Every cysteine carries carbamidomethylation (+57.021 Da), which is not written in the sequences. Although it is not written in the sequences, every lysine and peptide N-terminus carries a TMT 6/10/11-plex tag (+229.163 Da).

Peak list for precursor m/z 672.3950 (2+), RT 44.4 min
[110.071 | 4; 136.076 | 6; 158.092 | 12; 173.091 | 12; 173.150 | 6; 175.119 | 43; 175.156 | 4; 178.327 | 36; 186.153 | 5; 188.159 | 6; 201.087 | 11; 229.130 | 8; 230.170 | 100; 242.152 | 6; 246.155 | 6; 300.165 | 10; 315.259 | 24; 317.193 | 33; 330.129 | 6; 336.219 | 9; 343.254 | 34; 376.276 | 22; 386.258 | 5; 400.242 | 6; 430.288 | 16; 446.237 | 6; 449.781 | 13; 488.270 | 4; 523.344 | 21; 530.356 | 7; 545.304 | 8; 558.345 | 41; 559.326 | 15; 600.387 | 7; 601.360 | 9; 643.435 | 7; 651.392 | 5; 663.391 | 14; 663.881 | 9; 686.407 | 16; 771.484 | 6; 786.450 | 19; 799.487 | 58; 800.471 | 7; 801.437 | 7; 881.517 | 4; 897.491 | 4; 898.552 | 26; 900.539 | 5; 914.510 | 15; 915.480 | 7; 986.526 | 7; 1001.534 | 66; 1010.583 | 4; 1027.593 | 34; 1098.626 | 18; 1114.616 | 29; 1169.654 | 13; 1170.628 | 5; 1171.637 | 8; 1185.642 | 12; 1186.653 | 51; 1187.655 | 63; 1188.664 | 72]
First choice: LSQLQVEAAR (99%)
Chemical formula: C55[13C]4H103N16[15N]O18; Theoretical neutral mass: 1342.7772 Da; Share of listed intensity explained: 57%; Cleavages seen: 8 of 9; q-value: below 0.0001; Observed mass: 1342.775 Da
Peak labels: y(1)-NH3+ 158.092, int. EA-CO 173.091, y(1)+ 175.119, int. EA 201.087, y(2)-NH3+ 229.130, tag ion 230.170, int. QL 242.152, y(2)+ 246.155, y(3)-NH3+ 300.165, a(1)+ 315.259, y(3)+ 317.193, b(1)+ 343.254, b(2)+ 430.288, y(4)+ 446.237, a(3)+ 530.356, y(5)+ 545.304, b(3)+ 558.345, prec-H2O++ 663.391, prec-NH3++ 663.881, y(7)+ 786.450, b(5)+ 799.487, b(6)-NH3+ 881.517, y(8)-NH3+ 897.491, b(6)+ 898.552, y(8)+ 914.510, y(9)+ 1001.534, b(7)-NH3+ 1010.583, b(7)+ 1027.593, b(8)+ 1098.626, b(9)+ 1169.654

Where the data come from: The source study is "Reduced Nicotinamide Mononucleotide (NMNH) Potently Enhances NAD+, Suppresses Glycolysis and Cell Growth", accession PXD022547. The sample was obtained from Homo sapiens. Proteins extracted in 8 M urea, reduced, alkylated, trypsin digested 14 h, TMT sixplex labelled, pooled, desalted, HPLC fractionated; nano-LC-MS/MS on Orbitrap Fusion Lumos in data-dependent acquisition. The sample: material: cultured cells. Protein digestion was performed with trypsin. Data were collected with HCD fragmentation on Orbitrap Fusion Lumos.